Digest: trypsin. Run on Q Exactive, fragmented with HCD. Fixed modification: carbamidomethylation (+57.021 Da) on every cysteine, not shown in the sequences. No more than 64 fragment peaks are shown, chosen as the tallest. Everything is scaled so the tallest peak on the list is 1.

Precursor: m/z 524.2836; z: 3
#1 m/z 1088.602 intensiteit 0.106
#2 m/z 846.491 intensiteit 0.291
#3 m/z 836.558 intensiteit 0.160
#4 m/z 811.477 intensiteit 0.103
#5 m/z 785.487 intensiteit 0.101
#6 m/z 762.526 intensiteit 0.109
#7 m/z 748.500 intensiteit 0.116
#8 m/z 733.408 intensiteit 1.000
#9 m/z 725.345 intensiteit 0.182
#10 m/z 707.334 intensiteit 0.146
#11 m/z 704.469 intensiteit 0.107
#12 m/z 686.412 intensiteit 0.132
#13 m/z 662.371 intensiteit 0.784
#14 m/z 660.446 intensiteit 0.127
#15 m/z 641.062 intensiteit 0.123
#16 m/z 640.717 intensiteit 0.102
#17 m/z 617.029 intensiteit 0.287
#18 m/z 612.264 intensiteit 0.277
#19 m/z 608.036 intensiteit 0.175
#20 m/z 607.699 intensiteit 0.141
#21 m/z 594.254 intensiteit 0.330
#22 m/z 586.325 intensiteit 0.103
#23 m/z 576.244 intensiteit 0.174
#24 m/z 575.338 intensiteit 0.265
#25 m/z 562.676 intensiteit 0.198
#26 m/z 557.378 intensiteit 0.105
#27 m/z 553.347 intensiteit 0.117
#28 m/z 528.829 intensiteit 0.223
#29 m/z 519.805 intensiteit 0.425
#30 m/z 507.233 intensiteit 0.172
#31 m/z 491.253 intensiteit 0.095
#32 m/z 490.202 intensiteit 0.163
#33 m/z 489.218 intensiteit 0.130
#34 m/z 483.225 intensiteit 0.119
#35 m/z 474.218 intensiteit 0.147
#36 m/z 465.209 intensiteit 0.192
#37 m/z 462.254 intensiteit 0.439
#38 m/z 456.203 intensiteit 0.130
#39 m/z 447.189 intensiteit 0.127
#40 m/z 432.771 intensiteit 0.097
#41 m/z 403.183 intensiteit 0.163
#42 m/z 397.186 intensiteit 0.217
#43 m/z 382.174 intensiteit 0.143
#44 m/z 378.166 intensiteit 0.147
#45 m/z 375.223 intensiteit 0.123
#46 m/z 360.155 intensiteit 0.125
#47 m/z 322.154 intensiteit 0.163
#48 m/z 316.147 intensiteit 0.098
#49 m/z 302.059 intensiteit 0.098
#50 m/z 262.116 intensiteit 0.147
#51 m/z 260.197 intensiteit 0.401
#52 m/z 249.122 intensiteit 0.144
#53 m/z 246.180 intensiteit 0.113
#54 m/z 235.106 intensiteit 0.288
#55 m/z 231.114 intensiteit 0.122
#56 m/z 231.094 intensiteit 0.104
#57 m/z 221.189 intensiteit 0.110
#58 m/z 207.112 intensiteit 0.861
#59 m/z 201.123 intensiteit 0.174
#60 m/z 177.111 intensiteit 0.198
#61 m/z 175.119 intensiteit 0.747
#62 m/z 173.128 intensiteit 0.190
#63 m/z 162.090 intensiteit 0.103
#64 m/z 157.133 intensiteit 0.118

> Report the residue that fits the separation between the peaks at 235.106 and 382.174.
Difference 147.068, in line with phenylalanine (F) (residue mass 147.068).

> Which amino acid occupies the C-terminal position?
Lysine (K)

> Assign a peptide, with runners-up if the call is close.
SFFTEIIASISDIK (99%)

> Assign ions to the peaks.
| m/z | ion |
|---|---|
| 173.128 | SI-CO internal |
| 201.123 | SI internal |
| 207.112 | a2 |
| 231.114 | FT-H2O internal |
| 235.106 | b2 |
| 249.122 | FT internal |
| 260.197 | y2 |
| 316.147 | ISD internal |
| 360.155 | FTE-H2O internal |
| 375.223 | y3 |
| 378.166 | FTE internal |
| 382.174 | b3 |
| 403.183 | SISD internal |
| 462.254 | y4 |
| 465.209 | b4-H2O |
| 483.225 | b4 |
| 575.338 | y5 |
| 586.325 | y11-H2O++ |
| 594.254 | b5-H2O |
| 612.264 | b5 |
| 662.371 | y6 |
| 707.334 | b6-H2O |
| 725.345 | b6 |
| 733.408 | y7 |
| 846.491 | y8 |
| 1088.602 | y10 |

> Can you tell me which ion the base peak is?
At m/z 733.408 the ion is y7, which denotes the last 7 residues (ASISDIK), charge 1+.